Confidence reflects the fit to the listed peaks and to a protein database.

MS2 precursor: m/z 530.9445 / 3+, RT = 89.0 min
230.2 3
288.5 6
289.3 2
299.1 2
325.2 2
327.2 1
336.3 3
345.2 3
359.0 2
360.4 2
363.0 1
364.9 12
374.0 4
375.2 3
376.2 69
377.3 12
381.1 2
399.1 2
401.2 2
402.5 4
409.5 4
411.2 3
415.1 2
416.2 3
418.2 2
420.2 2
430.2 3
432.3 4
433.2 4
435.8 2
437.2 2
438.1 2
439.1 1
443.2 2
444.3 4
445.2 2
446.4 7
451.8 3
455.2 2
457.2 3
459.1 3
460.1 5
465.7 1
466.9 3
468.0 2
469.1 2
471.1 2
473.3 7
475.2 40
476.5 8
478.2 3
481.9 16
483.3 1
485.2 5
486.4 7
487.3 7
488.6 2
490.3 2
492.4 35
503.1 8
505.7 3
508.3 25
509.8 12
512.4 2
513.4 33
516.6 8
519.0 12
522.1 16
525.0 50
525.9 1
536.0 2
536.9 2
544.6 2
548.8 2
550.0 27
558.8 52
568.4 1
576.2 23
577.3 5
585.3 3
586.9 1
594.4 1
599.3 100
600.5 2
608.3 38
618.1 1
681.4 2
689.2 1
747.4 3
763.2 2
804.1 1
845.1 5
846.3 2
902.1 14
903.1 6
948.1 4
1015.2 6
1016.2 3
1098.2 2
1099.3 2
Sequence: (tmt)-DGS(ph)FEGLTVK(tmt) (high)
Mods: a TMT 6/10/11-plex tag on the N-terminus, phosphorylation on S3 and a TMT 6/10/11-plex tag on K10 | Formula: C62[13C]8H114N13[15N]2O24P | Monoisotopic mass: 1589.8108 Da | Precursor error: +0.6 ppm | Matched intensity: 61% | Bond coverage: 5 of 9 | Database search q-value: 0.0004 | Order not shown by the fragments: D1-E5
What each peak is: y_5-H2O++ at 364.9, y_1 at 376.2, y_1 M+1 at 377.3, y_2-H2O at 457.2, b_7-H3PO4++ at 459.1, y_2 at 475.2, b_7++ at 508.3, b_8-H3PO4++ at 509.8, p-H2O+++ at 525.0, b_8-H2O++ at 550.0, b_8++ at 558.8, y_3 at 576.2, y_3 M+1 at 577.3, b_9-H2O++ at 599.3, b_9++ at 608.3, b_5 at 845.1, b_5 M+1 at 846.3, b_6 at 902.1, b_6 M+1 at 903.1, b_7 at 1015.2, b_7 M+1 at 1016.2

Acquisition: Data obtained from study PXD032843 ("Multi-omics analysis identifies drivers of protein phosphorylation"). This sample is of Mus musculus origin. Proteins were digested with trypsin. The fragmentation method was CID. Expect fragment mass errors of up to 0.5 m/z.